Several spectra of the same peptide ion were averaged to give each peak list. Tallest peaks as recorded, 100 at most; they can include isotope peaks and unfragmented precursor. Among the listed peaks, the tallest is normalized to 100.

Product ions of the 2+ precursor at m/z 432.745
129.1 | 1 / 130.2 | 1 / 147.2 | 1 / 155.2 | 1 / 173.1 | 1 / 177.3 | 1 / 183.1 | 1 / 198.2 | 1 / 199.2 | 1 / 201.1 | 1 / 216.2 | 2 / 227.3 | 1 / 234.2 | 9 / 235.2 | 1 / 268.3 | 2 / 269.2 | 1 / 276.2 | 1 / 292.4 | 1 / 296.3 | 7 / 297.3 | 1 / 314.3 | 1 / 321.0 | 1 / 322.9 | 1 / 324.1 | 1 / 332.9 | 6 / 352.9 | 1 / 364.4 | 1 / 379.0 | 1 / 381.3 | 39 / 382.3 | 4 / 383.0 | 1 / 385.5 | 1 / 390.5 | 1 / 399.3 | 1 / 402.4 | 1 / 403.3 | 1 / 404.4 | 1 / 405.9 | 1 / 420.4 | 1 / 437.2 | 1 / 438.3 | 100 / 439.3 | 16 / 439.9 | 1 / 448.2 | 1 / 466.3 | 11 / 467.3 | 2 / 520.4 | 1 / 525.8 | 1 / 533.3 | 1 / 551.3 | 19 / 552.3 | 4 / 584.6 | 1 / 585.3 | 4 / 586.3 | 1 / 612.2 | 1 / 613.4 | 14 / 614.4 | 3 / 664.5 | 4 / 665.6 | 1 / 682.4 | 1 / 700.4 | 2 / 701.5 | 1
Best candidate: EALLGFSK (confidence 99%)
PTMs: none
Elemental formula: C40H65N9O12
Monoisotopic mass: 863.4753 Da
Order not fixed by the main ion series: E1-A2, S7-K8
Fragment annotation: 234.2 is y2; 296.3 is b3-H2O; 332.9 is y6^2; 381.3 is y3; 382.3 is y3 isotope; 438.3 is y4; 439.3 is y4 isotope; 466.3 is b5-H2O; 467.3 is b5-H2O isotope; 551.3 is y5; 552.3 is y5 isotope; 613.4 is b6-H2O; 664.5 is y6; 665.6 is y6 isotope

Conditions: The sample was obtained from Schizosaccharomyces pombe. MS/MS fragmentation: CID. Fragment m/z values are accurate only to about 0.5.